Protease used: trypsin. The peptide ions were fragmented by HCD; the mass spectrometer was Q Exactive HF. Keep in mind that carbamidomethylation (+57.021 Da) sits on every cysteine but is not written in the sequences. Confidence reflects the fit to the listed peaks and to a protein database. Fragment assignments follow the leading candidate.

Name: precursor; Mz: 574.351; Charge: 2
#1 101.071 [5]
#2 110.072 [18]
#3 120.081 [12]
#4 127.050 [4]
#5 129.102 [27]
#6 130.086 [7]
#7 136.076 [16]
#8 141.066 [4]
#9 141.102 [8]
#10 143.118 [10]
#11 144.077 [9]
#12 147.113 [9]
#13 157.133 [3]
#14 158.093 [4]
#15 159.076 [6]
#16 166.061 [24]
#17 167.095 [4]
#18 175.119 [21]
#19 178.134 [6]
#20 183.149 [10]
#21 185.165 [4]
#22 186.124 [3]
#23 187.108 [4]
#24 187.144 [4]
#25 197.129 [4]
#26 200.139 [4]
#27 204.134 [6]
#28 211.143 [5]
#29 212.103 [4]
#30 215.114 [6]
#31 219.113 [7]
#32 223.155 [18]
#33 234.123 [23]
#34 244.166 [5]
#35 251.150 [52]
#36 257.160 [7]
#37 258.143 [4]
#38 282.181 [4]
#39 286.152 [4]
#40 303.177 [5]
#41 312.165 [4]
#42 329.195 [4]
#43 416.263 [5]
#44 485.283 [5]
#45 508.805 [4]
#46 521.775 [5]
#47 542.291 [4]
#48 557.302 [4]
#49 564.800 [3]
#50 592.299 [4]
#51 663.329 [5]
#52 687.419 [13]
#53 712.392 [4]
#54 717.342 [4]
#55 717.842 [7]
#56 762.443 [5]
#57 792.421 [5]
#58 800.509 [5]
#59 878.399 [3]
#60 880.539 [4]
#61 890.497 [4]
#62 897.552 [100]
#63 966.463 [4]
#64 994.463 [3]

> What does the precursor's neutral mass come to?
First m/z − 1.00728, then × 2: 1146.687 Da.

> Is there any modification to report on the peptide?
None to report.

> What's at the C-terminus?
Arginine (R)

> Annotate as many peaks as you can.
101.071 immonium Q | 110.072 immonium H | 158.093 y1-NH3+ | 175.119 y1+ | 183.149 internal-PI-CO | 211.143 internal-PI | 223.155 a2+ | 251.150 b2+ | 282.181 internal-PIA | 286.152 y2-NH3+ | 303.177 y2+ | 416.263 y3+ | 508.805 y9-H2O++ | 687.419 y6+ | 800.509 y7+ | 897.552 y8+

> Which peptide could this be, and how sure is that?
LHPIAVTLQR, almost certain

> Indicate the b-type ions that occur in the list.
b2.

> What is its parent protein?
Cholesterol side-chain cleavage enzyme, mitochondrial (CYP11A1, O46515), residues 386 to 395.